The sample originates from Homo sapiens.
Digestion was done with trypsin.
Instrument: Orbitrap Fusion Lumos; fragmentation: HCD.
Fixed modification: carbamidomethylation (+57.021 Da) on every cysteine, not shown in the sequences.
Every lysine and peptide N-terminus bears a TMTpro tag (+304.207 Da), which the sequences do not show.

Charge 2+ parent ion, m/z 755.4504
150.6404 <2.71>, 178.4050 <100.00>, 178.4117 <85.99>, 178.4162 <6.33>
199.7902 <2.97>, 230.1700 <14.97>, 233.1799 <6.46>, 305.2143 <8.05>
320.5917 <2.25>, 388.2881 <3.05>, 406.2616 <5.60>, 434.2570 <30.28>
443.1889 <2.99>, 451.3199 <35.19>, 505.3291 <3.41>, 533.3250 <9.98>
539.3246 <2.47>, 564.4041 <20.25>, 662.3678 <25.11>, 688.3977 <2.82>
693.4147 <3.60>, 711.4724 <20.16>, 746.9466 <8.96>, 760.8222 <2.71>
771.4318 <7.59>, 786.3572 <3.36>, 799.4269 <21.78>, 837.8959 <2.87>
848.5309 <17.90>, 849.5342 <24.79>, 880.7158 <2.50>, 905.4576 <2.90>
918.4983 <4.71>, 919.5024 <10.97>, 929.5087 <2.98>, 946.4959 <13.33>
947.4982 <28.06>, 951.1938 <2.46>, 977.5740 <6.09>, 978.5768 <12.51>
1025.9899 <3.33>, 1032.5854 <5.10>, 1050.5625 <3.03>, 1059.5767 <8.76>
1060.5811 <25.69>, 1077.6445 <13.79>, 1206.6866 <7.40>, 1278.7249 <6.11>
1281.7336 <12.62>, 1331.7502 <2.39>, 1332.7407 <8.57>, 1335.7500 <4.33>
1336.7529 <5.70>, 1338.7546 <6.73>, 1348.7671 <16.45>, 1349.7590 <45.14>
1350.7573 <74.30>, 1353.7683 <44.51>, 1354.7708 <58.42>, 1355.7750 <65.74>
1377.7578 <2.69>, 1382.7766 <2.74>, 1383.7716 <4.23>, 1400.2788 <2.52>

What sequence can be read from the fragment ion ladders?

Charge 2+ and m/z 755.4504 put the neutral mass of the precursor at 1508.886 Da.

Starting from water plus a proton (19.018), the y series reads from the C-terminus:
y1 451.3199: +432.3021 = K(+304.21)
y2 564.4041: +113.0842 = L/I
y3 711.4724: +147.0683 = F
y4 848.5309: +137.0585 = H
y5 977.5740: +129.0431 = E
What remains between the final y ion and the whole peptide (MH+)? 532.32 = a gap that could be D + L/I, or E + V, or M + P, after taking off the terminal +304.21

b-ion series, N-terminus onward, starting at 1.007 (a proton):
b1 434.2570: +433.2497 = E with the terminal +304.21
b2 533.3250: +99.0680 = V
b3 662.3678: +129.0428 = E
b4 799.4269: +137.0591 = H
b5 946.4959: +147.0690 = F
b6 1059.5767: +113.0808 = L/I
Subtract the last b ion from the whole peptide (MH+, less water): 432.31 = K(+304.21)

The match is the peptide EVEHFLK. Its calculated mass is 1508.885 Da. The steps do not tell L from I, so the letters chosen there are not shown by the ladders.

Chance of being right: 0.99
Fragment annotation: [(305.2143, "intact tag"), (406.2616, "a1"), (434.2570, "b1"), (451.3199, "y1"), (505.3291, "a2"), (533.3250, "b2"), (564.4041, "y2"), (662.3678, "b3"), (711.4724, "y3"), (771.4318, "a4"), (799.4269, "b4"), (848.5309, "y4"), (918.4983, "a5"), (946.4959, "b5"), (977.5740, "y5"), (1059.5767, "b6")]